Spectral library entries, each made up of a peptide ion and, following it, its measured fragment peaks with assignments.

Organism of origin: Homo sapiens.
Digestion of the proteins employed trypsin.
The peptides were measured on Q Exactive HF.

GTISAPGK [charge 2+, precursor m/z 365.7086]
55.055	71	?
56.050	48	?
57.058	22	?
60.045	52	imm. S
69.045	31	?
69.070	44	?
70.062	31	?
70.066	409	imm. P
72.081	999	?
74.061	93	imm. T
84.045	37	?
84.081	109	imm. K-17
86.061	90	?
86.097	855	imm. L/I
102.055	19	?
106.050	49	?
110.072	41	?
112.087	18	?
113.071	75	?
115.087	25	?
119.049	21	?
128.107	36	?
129.102	66	y1-18
130.086	31	y1-17
131.082	133	a2
136.076	247	?
141.065	27	b2-18
147.113	52	y1
155.081	19	?
158.093	28	?
159.077	95	b2
167.081	18	?
171.149	102	?
173.129	60	?
175.119	99	?
183.113	27	?
187.145	38	?
193.095	18	?
199.145	30	?
201.123	41	?
204.135	63	y2
211.292	17	?
215.140	19	?
254.151	31	b3-18
283.176	39	y3-18
301.187	387	y3
302.320	17	?
304.065	49	?
304.164	35	?
338.180	19	?
372.224	49	y4
385.215	22	?
395.203	52	?
402.244	37	?
405.398	17	?
405.462	19	?
459.256	145	y5
510.229	20	?
531.289	94	?
532.271	142	?
567.253	49	?
572.343	47	y6
631.336	25	?
632.338	150	?
How sure: 99%

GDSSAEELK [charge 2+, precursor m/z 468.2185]
55.055	68	?
56.050	216	?
60.045	944	imm. S
60.056	49	?
70.029	119	?
70.066	999	?
72.081	515	?
74.060	108	?
84.045	229	imm. E-18
84.081	347	imm. K-17
86.097	331	imm. L/I
88.040	184	imm. D
101.071	244	?
102.055	171	imm. E
106.050	439	?
110.071	272	?
115.087	64	?
127.050	718	?
127.060	65	?
129.066	94	?
129.102	257	y1-18
130.086	181	y1-17
131.082	84	?
136.076	141	?
145.061	252	a2
147.077	92	?
147.113	318	y1
157.022	49	?
157.061	120	?
159.077	120	?
167.081	99	?
173.056	294	b2
175.072	106	?
175.119	107	?
177.087	108	?
185.092	141	?
200.239	50	?
201.087	118	?
203.066	50	?
208.243	171	?
208.268	143	?
209.600	52	?
228.098	51	?
228.135	56	?
230.114	72	?
238.120	114	?
260.089	73	b3
260.197	318	y2
283.105	71	?
284.088	61	?
311.098	57	?
329.108	60	b4-18
330.131	118	internal-AEE
371.232	53	y3-18
389.241	68	y3
404.303	68	?
417.160	70	internal-SAEE
432.214	49	?
500.272	55	y4-18
518.282	153	y4
589.317	282	y5
676.355	140	y6
763.371	58	y7
799.702	55	?
How sure: 99%